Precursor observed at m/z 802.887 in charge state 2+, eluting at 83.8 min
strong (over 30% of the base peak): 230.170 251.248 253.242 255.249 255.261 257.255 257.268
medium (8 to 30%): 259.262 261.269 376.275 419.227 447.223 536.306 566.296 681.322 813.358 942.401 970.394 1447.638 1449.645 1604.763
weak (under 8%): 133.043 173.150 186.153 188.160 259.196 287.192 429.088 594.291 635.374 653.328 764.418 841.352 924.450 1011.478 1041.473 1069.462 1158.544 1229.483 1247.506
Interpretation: (tmt)-GC(cam)FSC(cam)EVC(cam)K(tmt) (near certain, 99%)
PTMs: a TMT 6/10/11-plex tag on the N-terminus, carbamidomethylation on C2, carbamidomethylation on C5, carbamidomethylation on C8 and a TMT 6/10/11-plex tag on K9; Formula: C61[13C]8H111N15[15N]2O20S3; Intensity explained: 34%; Backbone bonds with an ion: 8 of 8; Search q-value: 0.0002; Measured neutral mass: 1603.759 Da; Order taken from the database: none
Peak annotations: 133.043 is imm(C(cam)) | 230.170 is intact tag | 259.196 is a1 | 287.192 is b1 | 376.275 is y1 | 419.227 is a2 | 447.223 is b2 | 536.306 is y2 | 566.296 is a3 | 594.291 is b3 | 635.374 is y3 | 653.328 is a4 | 681.322 is b4 | 764.418 is y4 | 813.358 is a5 | 841.352 is b5 | 924.450 is y5 | 942.401 is a6 | 970.394 is b6 | 1011.478 is y6 | 1041.473 is a7 | 1069.462 is b7 | 1158.544 is y7 | 1229.483 is b8 | 1604.763 is precursor

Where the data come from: Species: Cyprinodon variegatus. The sample: run type: fraction series; material: liver; sex: male; TMT mix: 5 ethinyl estradiol 100 ng/L pools and 5 solvent control (DMSO) pools; time: 7 days exposure. The digesting enzyme was trypsin. Analysis was carried out on LTQ Orbitrap Elite.